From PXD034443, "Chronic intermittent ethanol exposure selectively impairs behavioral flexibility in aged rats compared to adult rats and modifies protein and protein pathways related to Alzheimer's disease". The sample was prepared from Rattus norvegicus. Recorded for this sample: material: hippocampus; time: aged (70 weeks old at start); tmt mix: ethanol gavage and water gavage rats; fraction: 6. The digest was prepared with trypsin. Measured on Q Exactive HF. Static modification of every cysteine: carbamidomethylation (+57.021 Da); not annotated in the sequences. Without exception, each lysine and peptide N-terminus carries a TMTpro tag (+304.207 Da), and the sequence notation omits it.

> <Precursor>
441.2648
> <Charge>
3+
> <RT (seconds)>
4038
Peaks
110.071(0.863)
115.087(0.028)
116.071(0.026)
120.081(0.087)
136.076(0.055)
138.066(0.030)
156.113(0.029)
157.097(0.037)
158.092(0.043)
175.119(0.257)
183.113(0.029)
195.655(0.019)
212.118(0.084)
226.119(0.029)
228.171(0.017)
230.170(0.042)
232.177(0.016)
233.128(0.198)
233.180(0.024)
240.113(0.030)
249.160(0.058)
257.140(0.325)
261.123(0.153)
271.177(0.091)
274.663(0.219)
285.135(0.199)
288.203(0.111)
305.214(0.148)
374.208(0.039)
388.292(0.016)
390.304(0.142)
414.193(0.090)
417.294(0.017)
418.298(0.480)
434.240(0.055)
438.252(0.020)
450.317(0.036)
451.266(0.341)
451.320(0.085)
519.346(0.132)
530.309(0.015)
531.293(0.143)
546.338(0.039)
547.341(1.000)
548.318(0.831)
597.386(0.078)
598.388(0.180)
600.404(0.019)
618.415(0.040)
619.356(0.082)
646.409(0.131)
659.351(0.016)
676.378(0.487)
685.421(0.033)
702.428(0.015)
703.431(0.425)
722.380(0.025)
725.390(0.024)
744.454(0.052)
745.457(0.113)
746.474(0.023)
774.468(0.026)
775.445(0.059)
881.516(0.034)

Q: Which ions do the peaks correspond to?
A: 175.119 = y1; 288.203 = y2; 451.266 = y3; 548.318 = y4; 274.663 = y4^2; 619.356 = y5; 676.378 = y6; 775.445 = y7; 418.298 = b1; 547.341 = b2; 646.409 = b3; 703.431 = b4; 774.468 = b5; 158.092 = y1-17; 271.177 = y2-17; 434.240 = y3-17; 530.309 = y4-18; 531.293 = y4-17; 659.351 = y6-17; 685.421 = b4-18; 390.304 = a1; 519.346 = a2; 618.415 = a3; 746.474 = a5; 157.097 = int. VG; 226.119 = int. GAP; 233.128 = int. PY-28; 261.123 = int. PY; 374.208 = int. PYL; 136.076 = Imm-Y; 305.214 = whole tag

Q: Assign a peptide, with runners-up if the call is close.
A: LEVGAPYLR
Chance of being right: 99%

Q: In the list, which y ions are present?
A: y1, y2, y3, y4, y5, y6 and y7.